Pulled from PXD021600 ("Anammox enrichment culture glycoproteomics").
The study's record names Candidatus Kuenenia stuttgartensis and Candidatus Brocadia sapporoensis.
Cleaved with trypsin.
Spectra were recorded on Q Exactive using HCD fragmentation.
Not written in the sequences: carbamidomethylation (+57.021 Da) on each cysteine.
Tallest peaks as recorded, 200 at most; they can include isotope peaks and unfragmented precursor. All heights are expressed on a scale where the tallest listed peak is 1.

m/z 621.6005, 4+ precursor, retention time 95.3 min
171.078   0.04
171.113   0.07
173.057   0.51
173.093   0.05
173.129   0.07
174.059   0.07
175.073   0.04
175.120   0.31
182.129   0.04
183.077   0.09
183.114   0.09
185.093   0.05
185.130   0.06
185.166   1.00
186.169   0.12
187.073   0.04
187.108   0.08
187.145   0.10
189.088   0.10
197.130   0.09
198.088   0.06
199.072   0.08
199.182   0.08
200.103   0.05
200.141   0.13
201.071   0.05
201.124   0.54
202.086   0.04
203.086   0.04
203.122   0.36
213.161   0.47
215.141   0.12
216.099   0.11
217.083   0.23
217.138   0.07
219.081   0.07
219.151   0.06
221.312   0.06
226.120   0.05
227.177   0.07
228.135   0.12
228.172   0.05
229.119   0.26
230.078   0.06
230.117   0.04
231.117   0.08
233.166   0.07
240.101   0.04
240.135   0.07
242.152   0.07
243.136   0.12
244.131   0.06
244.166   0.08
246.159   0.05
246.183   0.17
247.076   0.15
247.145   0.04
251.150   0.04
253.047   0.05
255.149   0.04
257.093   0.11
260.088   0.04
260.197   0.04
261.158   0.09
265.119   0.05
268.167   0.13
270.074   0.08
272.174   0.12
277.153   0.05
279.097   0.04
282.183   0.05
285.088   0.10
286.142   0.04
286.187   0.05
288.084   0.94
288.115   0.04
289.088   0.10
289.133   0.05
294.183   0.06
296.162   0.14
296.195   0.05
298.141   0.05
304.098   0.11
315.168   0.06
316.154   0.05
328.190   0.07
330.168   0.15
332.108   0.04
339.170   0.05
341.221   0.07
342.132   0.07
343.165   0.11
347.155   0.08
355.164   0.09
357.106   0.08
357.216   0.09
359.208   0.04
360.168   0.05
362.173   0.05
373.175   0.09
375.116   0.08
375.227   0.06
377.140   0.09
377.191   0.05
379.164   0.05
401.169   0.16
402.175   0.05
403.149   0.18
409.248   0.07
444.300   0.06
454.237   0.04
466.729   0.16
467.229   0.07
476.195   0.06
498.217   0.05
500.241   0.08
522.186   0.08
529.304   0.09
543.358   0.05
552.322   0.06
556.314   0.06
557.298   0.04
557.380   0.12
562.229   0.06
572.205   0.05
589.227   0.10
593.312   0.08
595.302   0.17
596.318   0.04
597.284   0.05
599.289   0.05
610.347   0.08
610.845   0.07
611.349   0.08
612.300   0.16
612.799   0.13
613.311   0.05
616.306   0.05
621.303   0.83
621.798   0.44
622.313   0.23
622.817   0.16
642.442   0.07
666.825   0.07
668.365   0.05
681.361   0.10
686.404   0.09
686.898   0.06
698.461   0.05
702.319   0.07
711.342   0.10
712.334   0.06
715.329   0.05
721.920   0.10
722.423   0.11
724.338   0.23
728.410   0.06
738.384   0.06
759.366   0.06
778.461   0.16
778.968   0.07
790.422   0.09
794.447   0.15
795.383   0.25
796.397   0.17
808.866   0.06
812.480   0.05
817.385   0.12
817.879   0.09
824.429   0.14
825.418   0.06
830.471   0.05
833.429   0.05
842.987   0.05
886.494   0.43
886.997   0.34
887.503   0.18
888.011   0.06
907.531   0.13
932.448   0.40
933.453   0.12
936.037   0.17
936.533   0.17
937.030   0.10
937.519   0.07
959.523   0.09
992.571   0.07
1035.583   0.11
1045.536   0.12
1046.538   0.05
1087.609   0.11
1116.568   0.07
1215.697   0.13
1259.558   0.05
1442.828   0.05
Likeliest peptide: DGDLVLVSELAGVKKEDLNIEVK
Confidence in the match: confident
Could also be: none
Molecular formula: C109H187N27O38
Precursor mass error: +8.0 ppm
Bond coverage: 16 of 22
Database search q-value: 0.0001
Observed mass: 2482.373 Da
Order not shown by the fragments: D1-G2, G12-V13, D17-I20, V22-K23
Fragment assignments:
288.084: b3
173.057: b2
886.494: y16++
886.997: y16++ M+1
887.503: y16++ M+2
595.302: b6-H2O
246.183: y2
936.533: y17++ M+1
936.037: y17++
401.169: b4
778.461: y14++
330.168: internal SEL
1215.697: y10
228.135: internal AGV
1087.609: y9
722.423: y13++ M+1
343.165: internal DLN
721.920: y13++
937.030: y17++ M+2
289.088: b3 M+1
686.404: y12++
959.523: y8
357.216: y3-H2O
373.175: a4
270.074: b3-H2O
500.241: b5
174.059: b2 M+1
341.221: internal LNI
992.571: y18++
778.968: y14++ M+1
328.190: internal DLV
242.152: internal LAG
888.011: y16++ M+3
375.227: y3
402.175: b4 M+1
1442.828: y13
298.141: internal VSE-H2O
830.471: y7
842.987: y15++
316.154: internal VSE
228.172: y2-H2O
286.142: internal GDL
260.088: a3
Probably co-isolated: VMWDTDAIHAEAFAMR, 3+, precursor 621.96. Ions: y1 175.120, b2 231.117, y7 795.383, y8 932.448, y9 1045.536, y10 1116.568